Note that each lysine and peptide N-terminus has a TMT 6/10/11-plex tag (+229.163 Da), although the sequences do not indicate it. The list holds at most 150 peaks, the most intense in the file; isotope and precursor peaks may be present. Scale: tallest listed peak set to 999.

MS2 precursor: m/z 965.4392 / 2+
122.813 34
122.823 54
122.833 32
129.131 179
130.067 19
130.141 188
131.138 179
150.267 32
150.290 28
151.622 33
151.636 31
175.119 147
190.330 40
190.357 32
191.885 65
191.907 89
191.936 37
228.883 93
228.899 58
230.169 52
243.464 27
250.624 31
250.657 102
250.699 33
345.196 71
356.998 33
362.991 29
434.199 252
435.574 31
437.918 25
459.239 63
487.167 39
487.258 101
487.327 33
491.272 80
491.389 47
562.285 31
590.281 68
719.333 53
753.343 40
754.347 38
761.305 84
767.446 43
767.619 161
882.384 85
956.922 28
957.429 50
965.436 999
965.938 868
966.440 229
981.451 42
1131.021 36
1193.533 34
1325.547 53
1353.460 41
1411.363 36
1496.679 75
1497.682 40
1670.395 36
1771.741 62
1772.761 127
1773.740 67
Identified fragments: 129.131 -> reporter ion | 130.141 -> reporter ion | 131.138 -> reporter ion | 175.119 -> y1+ | 230.169 -> whole tag | 345.196 -> b1+ | 434.199 -> y4+ | 459.239 -> b2+ | 562.285 -> a3+ | 590.281 -> b3+ | 719.333 -> y7+ | 753.343 -> b4+ | 754.347 -> b4+ iso1 | 882.384 -> b5+ | 956.922 -> precursor-NH3++ | 957.429 -> precursor-NH3++ iso1 | 965.436 -> precursor++ | 965.938 -> precursor++ iso1 | 966.440 -> precursor++ iso2 | 981.451 -> b6+ | 1193.533 -> b8-H2O+ | 1496.679 -> b11+ | 1497.682 -> b11+ iso1
ID: DNMYEVTEGLDSGDR, probability 99%
Modifications: only the fixed ones
Monoisotopic mass: 1928.8625 Da
Neutral mass: 1928.864 Da

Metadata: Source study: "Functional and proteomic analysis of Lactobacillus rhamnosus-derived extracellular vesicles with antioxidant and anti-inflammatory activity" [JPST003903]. Derived from Lacticaseibacillus rhamnosus. Recorded for this sample: strain: BS-Pro-8 (KCTC 15876BP); material: bacterial vesicles (extracellular vesicles and cell-derived vesicles, pooled); method: TMT 6-plex, nano-LC C18, Orbitrap Exploris 480; tmt channels: extracellular vesicles and cell-derived vesicles. The digest was prepared with trypsin. The data were collected using HCD fragmentation.